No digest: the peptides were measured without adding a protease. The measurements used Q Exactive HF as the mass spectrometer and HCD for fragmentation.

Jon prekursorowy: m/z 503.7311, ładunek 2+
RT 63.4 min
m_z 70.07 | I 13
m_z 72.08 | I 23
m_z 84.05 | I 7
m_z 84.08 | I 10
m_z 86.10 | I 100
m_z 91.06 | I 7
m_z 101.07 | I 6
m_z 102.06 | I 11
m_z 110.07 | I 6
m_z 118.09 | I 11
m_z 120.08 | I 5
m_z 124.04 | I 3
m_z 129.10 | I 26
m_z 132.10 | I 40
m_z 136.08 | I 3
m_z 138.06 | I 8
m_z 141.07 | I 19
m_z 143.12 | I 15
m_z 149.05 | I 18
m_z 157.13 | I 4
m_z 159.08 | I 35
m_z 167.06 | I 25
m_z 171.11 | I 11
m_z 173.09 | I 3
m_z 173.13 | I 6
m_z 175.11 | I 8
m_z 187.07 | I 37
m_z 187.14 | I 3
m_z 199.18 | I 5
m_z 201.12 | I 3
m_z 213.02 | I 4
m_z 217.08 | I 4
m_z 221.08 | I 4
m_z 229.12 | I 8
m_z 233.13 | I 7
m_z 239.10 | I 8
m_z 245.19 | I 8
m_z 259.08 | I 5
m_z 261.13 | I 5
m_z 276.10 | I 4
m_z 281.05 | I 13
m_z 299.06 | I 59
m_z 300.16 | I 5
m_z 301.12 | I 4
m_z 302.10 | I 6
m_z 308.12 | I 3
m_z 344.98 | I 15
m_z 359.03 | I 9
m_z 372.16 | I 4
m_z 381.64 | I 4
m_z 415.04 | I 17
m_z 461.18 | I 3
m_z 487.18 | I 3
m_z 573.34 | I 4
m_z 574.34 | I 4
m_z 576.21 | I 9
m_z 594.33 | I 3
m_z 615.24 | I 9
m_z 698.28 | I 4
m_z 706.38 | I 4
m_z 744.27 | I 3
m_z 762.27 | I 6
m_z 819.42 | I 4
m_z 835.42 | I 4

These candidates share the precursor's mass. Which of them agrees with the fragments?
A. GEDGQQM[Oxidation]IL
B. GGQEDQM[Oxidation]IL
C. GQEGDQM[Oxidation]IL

A

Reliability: almost certain, 99%
Fragment matches: y1 132.10, y2 245.19, b2 187.07, b3 302.10, b5 487.18, b6 615.24, b7 762.27, b7-CH4SO 698.28, b7-H2O 744.27, a2 159.08, int DGQ 301.12, int GQQM[Oxidation] 461.18, Imm-E-H2O 84.05, Imm-L/I 86.10, Imm-Q 101.07, Imm-E 102.06